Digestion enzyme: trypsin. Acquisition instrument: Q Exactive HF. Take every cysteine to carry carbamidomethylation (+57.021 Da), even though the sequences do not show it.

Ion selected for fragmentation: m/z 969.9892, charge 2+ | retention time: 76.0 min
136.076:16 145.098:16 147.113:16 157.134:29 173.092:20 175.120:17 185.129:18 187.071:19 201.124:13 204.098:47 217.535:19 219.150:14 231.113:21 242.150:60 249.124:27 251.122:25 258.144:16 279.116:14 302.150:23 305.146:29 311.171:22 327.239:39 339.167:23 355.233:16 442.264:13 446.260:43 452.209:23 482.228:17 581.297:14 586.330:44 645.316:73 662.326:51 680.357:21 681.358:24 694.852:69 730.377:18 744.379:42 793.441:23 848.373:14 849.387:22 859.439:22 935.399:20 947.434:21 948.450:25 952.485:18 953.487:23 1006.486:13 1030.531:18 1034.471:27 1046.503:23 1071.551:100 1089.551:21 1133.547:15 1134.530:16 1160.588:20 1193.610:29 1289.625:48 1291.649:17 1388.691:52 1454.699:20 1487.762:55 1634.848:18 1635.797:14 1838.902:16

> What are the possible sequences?
  ALGISPFHEHAEVVFTAN, probability 0.99

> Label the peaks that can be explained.
204.098,y2
305.146,y3
452.209,y4
185.129,b2
242.150,b3
355.233,b4
442.264,b5
952.485,b9
1089.551,b10
1160.588,b11
1289.625,b12
645.316,b12++
1388.691,b13
694.852,b13++
1487.762,b14
744.379,b14++
1634.848,b15
187.071,y2-NH3
1071.551,b10-H2O
859.439,b16-H2O++
157.134,a2
327.239,a4
145.098,int(TA-CO)
173.092,int(TA)
201.124,int(IS)
231.113,int(FT-H2O)
249.124,int(FT)
258.144,int(GIS)

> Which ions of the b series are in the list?
b2, b3, b4, b5, b9, b10, b11, b12, b13, b14 and b15.

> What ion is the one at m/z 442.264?
What appears at m/z 442.264 is b5, namely the first 5 residues (ALGIS), charge 1+.

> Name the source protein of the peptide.
Transthyretin (TTR, P02766), residues 101 to 118.